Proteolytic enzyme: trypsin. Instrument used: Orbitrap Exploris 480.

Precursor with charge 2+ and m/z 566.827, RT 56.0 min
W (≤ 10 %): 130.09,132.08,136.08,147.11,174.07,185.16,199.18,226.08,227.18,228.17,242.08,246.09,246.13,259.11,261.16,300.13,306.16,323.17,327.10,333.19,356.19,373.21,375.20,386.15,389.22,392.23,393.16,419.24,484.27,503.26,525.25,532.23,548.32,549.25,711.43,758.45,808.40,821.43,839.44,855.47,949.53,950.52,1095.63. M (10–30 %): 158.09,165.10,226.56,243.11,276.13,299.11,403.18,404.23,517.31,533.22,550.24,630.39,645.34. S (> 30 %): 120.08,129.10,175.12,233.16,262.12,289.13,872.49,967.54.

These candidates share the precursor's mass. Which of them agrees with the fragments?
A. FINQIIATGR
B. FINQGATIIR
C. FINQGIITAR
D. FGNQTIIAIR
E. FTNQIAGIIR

(A)
For the b and y ions, the match counts are 10 for A, 7 for B, 7 for C, 1 for D and 1 for E.

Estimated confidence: confident, 99%
Peak annotations: immonium F = 120.08, y1+ = 175.12, y8+ = 872.49, a2+ = 233.16, y5+ = 517.31, y6+ = 630.39, y4+ = 404.23, y1-NH3+ = 158.09, internal NQ = 243.11, y7+ = 758.45, internal II = 227.18, b2+ = 261.16, internal II-CO = 199.18, internal INQ = 356.19, y8-NH3+ = 855.47, y3+ = 333.19, b4+ = 503.26, b3+ = 375.20
Likely also present: FQLLVKPLRPMPEK/3 at m/z 566.00, with y1+ = 147.11, b2+ = 276.13, y3+ = 373.21, b3+ = 389.22, y8+ = 967.54, y9+ = 1095.63